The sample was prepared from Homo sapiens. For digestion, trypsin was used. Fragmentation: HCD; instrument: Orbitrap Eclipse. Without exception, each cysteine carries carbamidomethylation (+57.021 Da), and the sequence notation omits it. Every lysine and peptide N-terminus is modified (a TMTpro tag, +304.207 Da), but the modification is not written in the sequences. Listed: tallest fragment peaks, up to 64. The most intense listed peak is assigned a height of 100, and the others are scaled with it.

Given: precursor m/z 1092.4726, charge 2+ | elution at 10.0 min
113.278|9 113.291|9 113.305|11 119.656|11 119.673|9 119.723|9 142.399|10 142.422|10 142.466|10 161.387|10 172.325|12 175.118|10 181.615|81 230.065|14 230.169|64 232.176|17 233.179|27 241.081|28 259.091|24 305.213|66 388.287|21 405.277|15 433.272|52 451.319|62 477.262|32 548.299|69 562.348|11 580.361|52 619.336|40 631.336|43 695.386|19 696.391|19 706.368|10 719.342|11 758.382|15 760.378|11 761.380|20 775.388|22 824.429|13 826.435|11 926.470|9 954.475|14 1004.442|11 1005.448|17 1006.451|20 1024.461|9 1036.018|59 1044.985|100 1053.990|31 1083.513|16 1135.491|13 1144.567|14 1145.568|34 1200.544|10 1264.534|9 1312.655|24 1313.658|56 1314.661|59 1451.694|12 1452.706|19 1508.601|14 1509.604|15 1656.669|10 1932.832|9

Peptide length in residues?
12 residues.

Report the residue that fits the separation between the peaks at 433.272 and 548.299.
gap=115.027; residue=aspartate (D); residue mass=115.027

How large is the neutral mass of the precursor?
2182.931 Da, calculated as (m/z − 1.00728) × 2.

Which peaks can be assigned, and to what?
y1 +K 451.319, y2 +E 580.361, y3 +D 695.386, y4 +E 824.429, b1 +Q 433.272, b2 +D 548.299, y2-H2O 562.348, b3-H3PO4 631.336, b4-H3PO4 760.378, b6-H3PO4 1004.442, a1 405.277, cleaved tag 305.213

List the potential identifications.
QDT[Phospho]EEDEEEDEK 0.99